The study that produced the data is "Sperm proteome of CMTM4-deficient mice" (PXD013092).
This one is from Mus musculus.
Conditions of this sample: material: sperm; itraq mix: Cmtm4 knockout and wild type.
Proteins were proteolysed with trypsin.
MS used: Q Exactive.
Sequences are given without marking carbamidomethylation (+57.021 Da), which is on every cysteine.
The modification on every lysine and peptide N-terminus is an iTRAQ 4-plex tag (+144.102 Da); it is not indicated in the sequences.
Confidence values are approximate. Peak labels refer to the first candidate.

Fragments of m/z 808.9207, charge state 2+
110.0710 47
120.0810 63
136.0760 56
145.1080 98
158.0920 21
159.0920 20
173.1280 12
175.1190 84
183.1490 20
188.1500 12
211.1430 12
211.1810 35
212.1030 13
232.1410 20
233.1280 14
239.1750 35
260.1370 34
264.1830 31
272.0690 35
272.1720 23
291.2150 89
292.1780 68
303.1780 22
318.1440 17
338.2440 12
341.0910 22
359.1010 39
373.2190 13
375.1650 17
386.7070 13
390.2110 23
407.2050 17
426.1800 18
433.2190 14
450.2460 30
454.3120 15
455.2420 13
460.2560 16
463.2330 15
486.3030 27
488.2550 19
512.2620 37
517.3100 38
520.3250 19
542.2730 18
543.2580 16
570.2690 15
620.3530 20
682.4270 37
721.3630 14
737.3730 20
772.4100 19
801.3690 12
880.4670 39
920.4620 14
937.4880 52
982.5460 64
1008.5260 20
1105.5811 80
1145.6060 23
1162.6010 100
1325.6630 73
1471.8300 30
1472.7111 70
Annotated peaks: 175.1190: y1; 232.1410: y2; 303.1780: y3; 450.2460: y4; 620.3530: y6; 880.4670: y8; 937.4880: y9; 1008.5260: y10; 1105.5811: y11; 1162.6010: y12; 1325.6630: y13; 292.1780: b1; 455.2420: b2; 512.2620: b3; 737.3730: b6; 158.0920: y1-NH3; 433.2190: y4-NH3; 920.4620: y9-NH3; 264.1830: a1; 318.1440: internal YGP; 375.1650: internal GPYG; 543.2580: internal PAGPYG; 120.0810: imm. F; 136.0760: imm. Y; 145.1080: cleaved tag
Best hit: FYGPAGPYGIFAGR [high]
Modified residues: only the fixed ones
Error: -0.0 ppm
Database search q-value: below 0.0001
Source protein: Membrane-associated progesterone receptor component 2 (Pgrmc2, Q80UU9)
Residues: 130-143
Neutral mass: 1615.827 Da
Order not shown by the fragments: P7-Y8, G9-I10